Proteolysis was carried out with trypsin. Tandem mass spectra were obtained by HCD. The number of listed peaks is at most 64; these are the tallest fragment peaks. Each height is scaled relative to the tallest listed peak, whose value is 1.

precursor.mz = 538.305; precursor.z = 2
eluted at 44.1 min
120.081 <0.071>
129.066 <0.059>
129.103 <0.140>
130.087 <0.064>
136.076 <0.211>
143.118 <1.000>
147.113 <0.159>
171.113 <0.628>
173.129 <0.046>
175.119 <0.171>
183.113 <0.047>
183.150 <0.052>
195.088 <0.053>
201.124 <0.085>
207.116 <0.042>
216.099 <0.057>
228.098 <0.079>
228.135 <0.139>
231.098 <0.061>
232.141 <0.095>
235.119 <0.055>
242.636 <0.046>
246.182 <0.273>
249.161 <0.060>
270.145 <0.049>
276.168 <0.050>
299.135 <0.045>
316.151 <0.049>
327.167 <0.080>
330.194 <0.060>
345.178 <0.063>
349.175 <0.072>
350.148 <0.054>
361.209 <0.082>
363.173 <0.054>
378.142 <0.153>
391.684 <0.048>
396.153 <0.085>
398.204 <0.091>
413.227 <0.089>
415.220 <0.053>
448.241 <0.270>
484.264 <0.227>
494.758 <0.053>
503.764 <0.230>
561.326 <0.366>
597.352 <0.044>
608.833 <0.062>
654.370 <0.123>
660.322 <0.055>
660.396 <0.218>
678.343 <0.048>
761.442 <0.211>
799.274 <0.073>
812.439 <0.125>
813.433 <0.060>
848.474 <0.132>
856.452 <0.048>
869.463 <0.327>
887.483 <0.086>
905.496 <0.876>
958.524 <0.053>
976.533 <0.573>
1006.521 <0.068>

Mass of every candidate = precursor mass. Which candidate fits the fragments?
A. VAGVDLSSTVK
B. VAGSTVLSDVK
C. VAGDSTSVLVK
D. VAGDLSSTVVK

Result: B, VAGSTVLSDVK.

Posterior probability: 0.99
Matched peaks:
129.066  AG internal
129.103  y1-H2O
130.087  y1-NH3
143.118  a2
147.113  y1
171.113  b2
173.129  TV-CO internal
183.113  TV-H2O internal
201.124  TV internal
216.099  AGS internal
228.135  b3
246.182  y2
316.151  LSD internal
345.178  GSTV internal
361.209  y3
398.204  b5-H2O
415.220  VLSD internal
448.241  y4
561.326  y5
660.396  y6
761.442  y7
848.474  y8
887.483  y9-H2O
905.496  y9
958.524  y10-H2O
976.533  y10